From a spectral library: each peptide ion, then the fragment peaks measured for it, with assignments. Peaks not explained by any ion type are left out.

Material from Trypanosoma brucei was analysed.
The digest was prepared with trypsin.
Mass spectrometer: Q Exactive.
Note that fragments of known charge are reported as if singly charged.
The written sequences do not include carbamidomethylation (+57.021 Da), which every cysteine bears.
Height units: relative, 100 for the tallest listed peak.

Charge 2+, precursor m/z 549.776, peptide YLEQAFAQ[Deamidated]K
	101.0715 2 imm Q
	102.0554 2 imm E
	120.0811 6 imm F
	129.1025 8 y1-H2O
	130.0866 4 y1-NH3
	136.0758 100 imm Y
	147.1129 8 y1
	201.0871 2 int(AQ[Deamidated])
	215.1392 3 int(LE-CO)
	219.1130 3 int(AF)
	240.0979 6 int(EQ-H2O)
	243.1336 3 int(LE)
	249.1599 63 a2
	258.1094 3 int(EQ)
	258.1447 6 y2-H2O
	276.1554 5 y2
	277.1551 14 b2
	290.1501 3 int(AFA)
	311.1358 9 int(EQA-H2O)
	329.1447 7 int(EQA)
	347.1946 11 y3
	494.2609 13 y4
	565.2994 14 y5
	676.3338 8 y6-NH3
	693.3592 10 y6
	804.3896 11 y7-H2O
	822.4004 41 y7
	935.4855 13 y8
Reliability: high